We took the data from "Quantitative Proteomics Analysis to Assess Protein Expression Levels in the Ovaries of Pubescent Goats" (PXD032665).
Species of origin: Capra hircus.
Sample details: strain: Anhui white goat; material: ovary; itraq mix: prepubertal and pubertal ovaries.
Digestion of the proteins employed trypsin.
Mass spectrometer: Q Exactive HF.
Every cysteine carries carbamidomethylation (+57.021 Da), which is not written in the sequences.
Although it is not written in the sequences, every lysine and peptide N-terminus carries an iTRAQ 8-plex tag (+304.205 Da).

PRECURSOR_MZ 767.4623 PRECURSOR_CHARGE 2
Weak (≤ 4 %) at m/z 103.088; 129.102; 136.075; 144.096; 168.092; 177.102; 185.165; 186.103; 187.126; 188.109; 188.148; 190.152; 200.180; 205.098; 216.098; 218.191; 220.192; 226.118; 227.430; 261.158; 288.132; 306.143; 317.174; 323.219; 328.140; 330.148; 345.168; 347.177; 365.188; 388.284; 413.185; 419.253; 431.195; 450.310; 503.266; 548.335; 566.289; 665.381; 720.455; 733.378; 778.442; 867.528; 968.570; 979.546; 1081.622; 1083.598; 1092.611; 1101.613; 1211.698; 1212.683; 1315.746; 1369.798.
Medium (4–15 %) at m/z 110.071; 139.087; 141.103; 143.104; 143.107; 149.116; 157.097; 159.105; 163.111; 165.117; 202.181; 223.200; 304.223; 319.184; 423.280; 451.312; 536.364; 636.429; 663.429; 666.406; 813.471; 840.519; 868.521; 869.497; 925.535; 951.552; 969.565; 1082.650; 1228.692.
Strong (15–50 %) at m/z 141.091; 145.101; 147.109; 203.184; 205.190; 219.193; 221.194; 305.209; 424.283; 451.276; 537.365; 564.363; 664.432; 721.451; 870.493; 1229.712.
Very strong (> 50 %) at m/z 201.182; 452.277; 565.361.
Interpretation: FLVGFTNK
Match confidence: almost certain
Mods: only the fixed ones
Chemical formula: C59[13C]14H116N16[15N]2O17
Bond coverage: 7 of 7
Observed mass: 1532.910 Da
Peak labels: 451.312 [y1], 666.406 [y3], 813.471 [y4], 870.493 [y5], 1082.650 [y7], 452.277 [b1], 565.361 [b2], 664.432 [b3], 721.451 [b4], 868.521 [b5], 969.565 [b6], 1083.598 [b7], 548.335 [y2-NH3], 951.552 [b6-H2O], 424.283 [a1], 537.365 [a2], 636.429 [a3], 840.519 [a5], 288.132 [int. GFT-H2O], 306.143 [int. GFT], 305.209 [whole tag]